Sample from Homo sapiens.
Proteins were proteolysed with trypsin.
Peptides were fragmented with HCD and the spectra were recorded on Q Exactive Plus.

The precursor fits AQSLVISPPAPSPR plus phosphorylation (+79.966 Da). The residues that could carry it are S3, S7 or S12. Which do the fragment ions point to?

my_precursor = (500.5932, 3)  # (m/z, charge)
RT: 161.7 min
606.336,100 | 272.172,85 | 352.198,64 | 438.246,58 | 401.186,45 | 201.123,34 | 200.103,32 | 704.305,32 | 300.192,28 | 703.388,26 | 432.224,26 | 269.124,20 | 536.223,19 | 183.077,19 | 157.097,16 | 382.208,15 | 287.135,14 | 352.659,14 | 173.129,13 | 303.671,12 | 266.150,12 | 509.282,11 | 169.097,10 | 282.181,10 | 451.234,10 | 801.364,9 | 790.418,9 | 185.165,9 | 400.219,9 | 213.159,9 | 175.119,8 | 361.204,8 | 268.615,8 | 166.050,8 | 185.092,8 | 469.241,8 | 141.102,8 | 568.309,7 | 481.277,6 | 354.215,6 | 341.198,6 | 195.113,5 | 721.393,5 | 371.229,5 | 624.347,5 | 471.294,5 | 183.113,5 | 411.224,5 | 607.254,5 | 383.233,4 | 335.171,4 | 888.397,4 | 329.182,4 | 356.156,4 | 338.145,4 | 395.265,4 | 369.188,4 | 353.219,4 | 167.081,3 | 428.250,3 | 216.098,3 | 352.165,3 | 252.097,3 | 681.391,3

The ion evidence from y6++ at 352.659, y7++ at 401.186 and y4+ at 536.223 matches a modified S12 and not a modification on S7. The evidence from b3+ at 287.135, y7++ at 401.186 and y4+ at 536.223 fits S12 and not S3. The residue carrying it is S12: AQSLVISPPAPS(ph)PR.

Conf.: very high, 99%
What each peak is:
  175.12 y1+
  272.17 y2+
  536.22 y4+
  268.62 y4++
  607.25 y5+
  352.66 y6++
  801.36 y7+
  401.19 y7++
  888.40 y8+
  200.10 b2+
  287.14 b3+
  400.22 b4+
  438.25 y4-H3PO4+
  509.28 y5-H3PO4+
  606.34 y6-H3PO4+
  303.67 y6-H3PO4++
  703.39 y7-H3PO4+
  352.20 y7-H3PO4++
  790.42 y8-H3PO4+
  183.08 b2-NH3+
  269.12 b3-H2O+
  382.21 b4-H2O+
  481.28 b5-H2O+
  681.39 b7-H2O+
  141.10 int PA-CO
  157.10 int SP-CO
  167.08 int SP-H2O
  169.10 int PA
  173.13 int SL-CO
  183.11 int SL-H2O
  185.09 int SP
  185.17 int LV-CO
  195.11 int PP
  201.12 int SL
  213.16 int LV
  216.10 int QS
  266.15 int PPA
  282.18 int SLV-H2O
  300.19 int SLV
  329.18 int QSL
  428.25 int QSLV